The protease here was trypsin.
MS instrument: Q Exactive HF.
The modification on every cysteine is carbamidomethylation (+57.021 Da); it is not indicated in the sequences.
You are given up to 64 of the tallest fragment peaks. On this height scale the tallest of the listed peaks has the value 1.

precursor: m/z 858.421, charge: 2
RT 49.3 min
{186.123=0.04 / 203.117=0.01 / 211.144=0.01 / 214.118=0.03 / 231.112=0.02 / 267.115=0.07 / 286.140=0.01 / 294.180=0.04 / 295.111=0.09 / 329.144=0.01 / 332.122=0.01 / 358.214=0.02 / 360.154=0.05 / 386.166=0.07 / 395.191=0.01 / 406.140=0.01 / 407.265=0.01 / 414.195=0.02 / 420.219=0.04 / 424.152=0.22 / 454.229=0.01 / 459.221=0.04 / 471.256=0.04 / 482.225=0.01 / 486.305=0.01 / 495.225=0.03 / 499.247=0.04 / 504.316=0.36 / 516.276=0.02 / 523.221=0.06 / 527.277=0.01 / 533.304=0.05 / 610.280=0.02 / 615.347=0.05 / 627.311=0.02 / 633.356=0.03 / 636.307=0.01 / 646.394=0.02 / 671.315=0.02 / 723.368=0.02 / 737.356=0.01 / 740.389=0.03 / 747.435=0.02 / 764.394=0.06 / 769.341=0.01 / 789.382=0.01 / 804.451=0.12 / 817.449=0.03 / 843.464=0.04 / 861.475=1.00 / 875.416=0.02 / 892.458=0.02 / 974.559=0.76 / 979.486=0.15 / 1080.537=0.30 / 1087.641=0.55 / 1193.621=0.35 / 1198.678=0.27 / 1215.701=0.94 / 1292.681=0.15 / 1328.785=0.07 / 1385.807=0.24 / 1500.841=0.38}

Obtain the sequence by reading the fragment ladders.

Since the precursor at m/z 858.421 has charge 2+, its neutral mass is 1714.827 Da.

The y ladder begins at 19.018 (water plus a proton) and is read from the C-terminus:
y2 294.180: +275.162 = a gap that fits F + K (order open)
y3 407.265: +113.085 = L/I
y4 504.316: +97.051 = P
y5 633.356: +129.040 = E
y6 764.394: +131.038 = M
y7 892.458: +128.064 = Q
y8 979.486: +87.028 = S
y9 1080.537: +101.051 = T
y10 1193.621: +113.084 = L/I
y11 1292.681: +99.060 = V
Step from the last y ion to MH+: 423.15 = a gap, left open

b ions read from the N-terminal end; the starting point is a proton (1.007):
b2 295.111: +294.104 = a gap that fits F + M(+15.99), or M + Y (order open)
b3 424.152: +129.041 = E
b4 523.221: +99.069 = V
b5 636.307: +113.086 = L/I
b6 737.356: +101.049 = T

What the steps support is [294.104 Da]EVLTSQMEPL[275.162 Da]; they leave the rest open. Leu and Ile weigh the same, so both are written L.

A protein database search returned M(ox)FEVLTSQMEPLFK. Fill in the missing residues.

- M(ox)F: calculated 294.104, observed 294.104
- FK: calculated 275.163, observed 275.162
The peptide's calculated mass is 1714.831 Da.

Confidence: 0.99
Identified fragments: 231.11 b2-CH4SO, 267.12 a2, 294.18 y2, 295.11 b2, 358.21 internal-PLF, 360.15 b3-CH4SO, 406.14 b3-H2O, 407.27 y3, 424.15 b3, 459.22 b4-CH4SO, 486.31 y4-H2O, 495.23 a4, 504.32 y4, 523.22 b4, 615.35 y5-H2O, 633.36 y5, 636.31 b5, 737.36 b6, 764.39 y6, 892.46 y7, 979.49 y8, 1080.54 y9, 1193.62 y10, 1292.68 y11